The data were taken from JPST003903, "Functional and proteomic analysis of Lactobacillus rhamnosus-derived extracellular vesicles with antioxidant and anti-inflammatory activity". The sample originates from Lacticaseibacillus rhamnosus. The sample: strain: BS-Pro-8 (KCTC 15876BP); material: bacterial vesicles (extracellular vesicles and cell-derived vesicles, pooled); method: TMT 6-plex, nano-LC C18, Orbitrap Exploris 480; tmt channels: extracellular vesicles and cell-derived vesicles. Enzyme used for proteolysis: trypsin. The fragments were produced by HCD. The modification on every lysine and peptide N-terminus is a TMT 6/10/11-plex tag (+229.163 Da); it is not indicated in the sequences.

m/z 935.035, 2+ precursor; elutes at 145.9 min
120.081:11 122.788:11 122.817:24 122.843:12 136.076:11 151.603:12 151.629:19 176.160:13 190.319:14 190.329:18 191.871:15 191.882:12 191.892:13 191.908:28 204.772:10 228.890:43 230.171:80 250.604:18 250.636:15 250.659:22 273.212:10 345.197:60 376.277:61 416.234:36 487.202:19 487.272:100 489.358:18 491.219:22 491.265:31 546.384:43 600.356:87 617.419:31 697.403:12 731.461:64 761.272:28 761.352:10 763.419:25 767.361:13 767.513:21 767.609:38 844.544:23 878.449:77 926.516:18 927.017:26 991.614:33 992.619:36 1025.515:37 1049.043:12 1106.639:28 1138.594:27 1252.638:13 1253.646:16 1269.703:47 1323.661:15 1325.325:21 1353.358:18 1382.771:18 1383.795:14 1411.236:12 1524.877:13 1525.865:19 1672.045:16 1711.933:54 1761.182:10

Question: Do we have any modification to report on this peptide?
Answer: No modifications to list.

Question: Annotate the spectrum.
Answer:
y1 +K: 376.277
y2 +L: 489.358
y3 +G: 546.384
y4 +A: 617.419
y5 +N: 731.461
y6 +I: 844.544
y7 +F: 991.614
y8 +D: 1106.639
y9 +Y: 1269.703
y12 +AAI: 1524.877
b1 +D: 345.197
b2 +A: 416.234
b3 +A: 487.272
b4 +I: 600.356
b5 +Y: 763.419
b6 +D: 878.449
b7 +F: 1025.515
b8 +I: 1138.594
b9 +N: 1252.638
p-NH3^2: 926.516
immonium F: 120.081
immonium Y: 136.076
cleaved tag: 230.171
p-NH3^2 13C: 927.017
y7 13C: 992.619
b9 13C: 1253.646

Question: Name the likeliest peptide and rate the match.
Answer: DAAIYDFINAGLK - 99%